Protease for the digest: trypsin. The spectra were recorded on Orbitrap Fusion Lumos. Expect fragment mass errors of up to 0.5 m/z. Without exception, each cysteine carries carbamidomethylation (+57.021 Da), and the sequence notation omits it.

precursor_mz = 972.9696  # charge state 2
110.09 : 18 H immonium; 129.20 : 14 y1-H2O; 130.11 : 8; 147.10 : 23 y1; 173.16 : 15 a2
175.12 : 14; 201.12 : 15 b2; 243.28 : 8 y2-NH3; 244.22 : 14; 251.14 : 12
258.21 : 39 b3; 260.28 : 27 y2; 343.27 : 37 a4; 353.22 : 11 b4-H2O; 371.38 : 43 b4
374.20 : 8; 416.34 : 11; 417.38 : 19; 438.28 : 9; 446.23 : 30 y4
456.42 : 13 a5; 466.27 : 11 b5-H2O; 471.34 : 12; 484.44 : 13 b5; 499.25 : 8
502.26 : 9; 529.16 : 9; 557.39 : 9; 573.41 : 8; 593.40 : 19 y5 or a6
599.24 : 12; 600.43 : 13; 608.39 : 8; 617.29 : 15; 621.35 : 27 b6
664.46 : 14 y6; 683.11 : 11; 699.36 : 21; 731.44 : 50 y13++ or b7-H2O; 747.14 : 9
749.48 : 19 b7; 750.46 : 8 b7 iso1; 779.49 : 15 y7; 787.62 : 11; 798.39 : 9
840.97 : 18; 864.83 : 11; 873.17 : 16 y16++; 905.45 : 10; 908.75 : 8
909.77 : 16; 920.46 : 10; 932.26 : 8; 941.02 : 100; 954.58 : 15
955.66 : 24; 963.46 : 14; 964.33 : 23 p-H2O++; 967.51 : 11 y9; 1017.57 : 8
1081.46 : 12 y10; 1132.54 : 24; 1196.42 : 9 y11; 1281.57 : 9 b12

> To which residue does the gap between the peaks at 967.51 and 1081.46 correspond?
A residue mass of 114.04, that of asparagine (N), matches the observed gap of 113.95.

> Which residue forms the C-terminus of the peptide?
Lysine, K.

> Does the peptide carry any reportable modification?
Yes. Modification list: oxidation on M14.

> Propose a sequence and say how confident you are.
SIGLIHQDNSTDAM(+15.99)GEIK [almost certain, 99%]

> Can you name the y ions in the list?
y1, y2, y4, y6, y7, y9, y10, y11 and y16.